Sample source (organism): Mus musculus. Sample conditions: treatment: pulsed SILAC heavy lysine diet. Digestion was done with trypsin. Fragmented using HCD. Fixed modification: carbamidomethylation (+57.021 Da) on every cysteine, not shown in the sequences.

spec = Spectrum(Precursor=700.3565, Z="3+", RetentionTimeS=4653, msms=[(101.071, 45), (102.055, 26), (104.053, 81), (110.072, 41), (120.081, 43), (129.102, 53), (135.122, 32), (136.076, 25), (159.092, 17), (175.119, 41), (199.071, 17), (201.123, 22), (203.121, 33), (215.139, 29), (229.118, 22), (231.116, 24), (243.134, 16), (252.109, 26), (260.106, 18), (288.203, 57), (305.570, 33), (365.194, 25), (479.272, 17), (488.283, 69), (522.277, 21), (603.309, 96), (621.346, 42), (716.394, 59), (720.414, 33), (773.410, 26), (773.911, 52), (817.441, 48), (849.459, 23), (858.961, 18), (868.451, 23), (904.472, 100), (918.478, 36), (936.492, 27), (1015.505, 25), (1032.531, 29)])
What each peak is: 175.12 y1, 288.20 y2, 488.28 y4, 603.31 y5, 716.39 y6, 817.44 y7, 904.47 y8, 1032.53 y9, 252.11 b2, 365.19 b3, 522.28 b4, 621.35 b5, 720.41 b6, 849.46 b7, 936.49 b8, 1015.51 y9-NH3, 918.48 b8-H2O, 201.12 int(VE-CO), 215.14 int(TL), 229.12 int(VE), 243.13 int(EI), 260.11 int(MQ), 101.07 immonium Q, 102.06 immonium E, 104.05 immonium M, 110.07 immonium H
Call: NHIR[Deamidated]VVESMQSTLDAEIR
Est. probability: 0.45
Lower-ranked matches: NHLR[Deamidated]VVESMQSTLDAEIR, 0.45
These differ only by I and L, which have the same mass.
Neutral mass: 2098.048 Da